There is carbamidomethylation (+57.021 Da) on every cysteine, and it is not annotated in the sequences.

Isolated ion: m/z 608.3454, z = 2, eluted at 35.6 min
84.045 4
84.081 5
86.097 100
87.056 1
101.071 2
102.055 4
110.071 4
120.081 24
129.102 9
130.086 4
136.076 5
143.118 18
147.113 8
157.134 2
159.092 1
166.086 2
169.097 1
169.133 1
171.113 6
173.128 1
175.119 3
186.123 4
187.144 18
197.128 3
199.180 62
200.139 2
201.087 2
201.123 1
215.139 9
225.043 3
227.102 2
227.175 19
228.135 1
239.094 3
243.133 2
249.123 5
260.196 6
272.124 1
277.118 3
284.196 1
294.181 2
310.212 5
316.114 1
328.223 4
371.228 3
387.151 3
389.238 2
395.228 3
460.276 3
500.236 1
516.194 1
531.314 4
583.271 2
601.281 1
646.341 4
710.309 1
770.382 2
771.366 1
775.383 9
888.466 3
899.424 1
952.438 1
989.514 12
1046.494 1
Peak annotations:
y1 +K	147.113
y2 +L	260.196
y3 +E	389.238
y4 +A	460.276
y5 +A	531.314
y6 +D	646.341
y7 +E	775.383
y8 +I	888.466
y9 +T	989.514
b2 +II	227.175
b3 +T	328.223
y1-H2O	129.102
y1-NH3	130.086
y3-H2O	371.228
b3-H2O	310.212
a2	199.180
IT-CO internal	187.144
IT-H2O internal	197.128
AE internal	201.087
IT internal	215.139
IE internal	243.133
AAE internal	272.124
EDA internal	316.114
EDAA internal	387.151
E-H2O immonium	84.045
K-NH3 immonium	84.081
L/I immonium	86.097
E immonium	102.055
Match: IITIEDAAELK
Estimated confidence: almost certain
Intensity explained: 73% | Backbone bonds with an ion: 9 of 10 | Source protein: Type II/IV secretion system protein, ATP binding domain (tadA, B6EQZ6) | Position in protein: 226-236 | Neutral mass: 1214.676 Da | Residues the ladder does not order: none
Probably mixed in: AVFENFNTFK, 2+, precursor 608.80. Ions: b2 171.113, y2 294.181, y3 395.228, y6 770.382, y7 899.424, y8 1046.494

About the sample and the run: This one is from Aliivibrio salmonicida LFI1238. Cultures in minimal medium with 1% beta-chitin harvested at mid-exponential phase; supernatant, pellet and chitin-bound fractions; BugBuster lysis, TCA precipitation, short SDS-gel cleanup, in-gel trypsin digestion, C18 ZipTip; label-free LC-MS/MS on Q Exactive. The sample: strain: LFI1238; medium: minimal medium with 1% beta-chitin as sole carbon source; time: mid-exponential phase. Digestion protease: trypsin. Spectra were acquired by HCD fragmentation; the instrument was Q Exactive.